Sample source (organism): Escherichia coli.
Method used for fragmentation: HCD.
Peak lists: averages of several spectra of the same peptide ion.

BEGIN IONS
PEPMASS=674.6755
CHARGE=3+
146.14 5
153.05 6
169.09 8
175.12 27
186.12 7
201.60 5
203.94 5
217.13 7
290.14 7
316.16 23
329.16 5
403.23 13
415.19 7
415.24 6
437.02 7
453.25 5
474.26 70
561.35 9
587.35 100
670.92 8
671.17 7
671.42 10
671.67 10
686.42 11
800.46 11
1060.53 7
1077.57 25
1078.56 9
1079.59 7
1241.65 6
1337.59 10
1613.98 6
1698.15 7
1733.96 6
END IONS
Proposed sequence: VSFFGPFYGGYNVIALDR
Match probability: 90%
Formula: C98H136N22O25 | Share of listed intensity explained: 66%
Marked peaks:
* 175.12 = y1
* 290.14 = y2
* 316.16 = b3-H2O
* 403.23 = y3
* 474.26 = y4
* 587.35 = y5
* 686.42 = y6
* 800.46 = y7
* 1060.53 = y10-NH3
* 1077.57 = y10
* 1078.56 = y10 isotope